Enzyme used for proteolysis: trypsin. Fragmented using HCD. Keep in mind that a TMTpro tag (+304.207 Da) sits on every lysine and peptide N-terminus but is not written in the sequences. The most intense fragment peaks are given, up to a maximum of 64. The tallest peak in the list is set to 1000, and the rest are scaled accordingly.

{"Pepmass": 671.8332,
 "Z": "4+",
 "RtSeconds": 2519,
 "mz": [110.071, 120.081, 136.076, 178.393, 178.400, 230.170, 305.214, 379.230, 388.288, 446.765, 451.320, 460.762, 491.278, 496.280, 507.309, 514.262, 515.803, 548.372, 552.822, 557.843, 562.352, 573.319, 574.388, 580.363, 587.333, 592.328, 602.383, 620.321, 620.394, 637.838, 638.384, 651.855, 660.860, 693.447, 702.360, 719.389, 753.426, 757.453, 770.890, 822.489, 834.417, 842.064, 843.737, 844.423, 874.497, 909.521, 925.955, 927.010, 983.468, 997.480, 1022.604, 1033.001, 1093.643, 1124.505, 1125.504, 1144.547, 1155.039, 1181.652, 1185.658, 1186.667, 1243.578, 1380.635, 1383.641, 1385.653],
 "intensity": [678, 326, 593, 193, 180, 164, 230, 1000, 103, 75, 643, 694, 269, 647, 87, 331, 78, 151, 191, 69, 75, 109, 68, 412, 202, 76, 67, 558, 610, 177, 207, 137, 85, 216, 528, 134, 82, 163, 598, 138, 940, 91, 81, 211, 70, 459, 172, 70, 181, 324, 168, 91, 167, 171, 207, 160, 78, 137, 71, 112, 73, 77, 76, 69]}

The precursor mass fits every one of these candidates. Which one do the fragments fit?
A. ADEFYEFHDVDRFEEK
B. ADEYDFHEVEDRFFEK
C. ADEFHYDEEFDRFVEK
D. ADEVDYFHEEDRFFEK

Option D, ADEVDYFHEEDRFFEK. Matched b and y ions per candidate: 6 for A, 10 for B, 6 for C and 20 for D.

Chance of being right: 0.99
Matched peaks: 834.417 [b5], 110.071 [Imm-H], 451.320 [y1], 770.890 [y9^2+], 136.076 [Imm-Y], 620.321 [b3], 702.360 [y8^2+], 580.363 [y2], 514.262 [y9^3+], 120.081 [Imm-F], 997.480 [b6], 491.278 [b2], 305.214 [tag ion], 844.423 [y10^2+], 983.468 [y12^2+], 637.838 [y7^2+], 925.955 [y11^2+], 1144.547 [b7], 719.389 [b4], 573.319 [y6^2+], 1033.001 [y13^2+], 1155.039 [y15^2+], 515.803 [y5^2+], 592.328 [a3], 562.352 [y2-H2O], 874.497 [y4]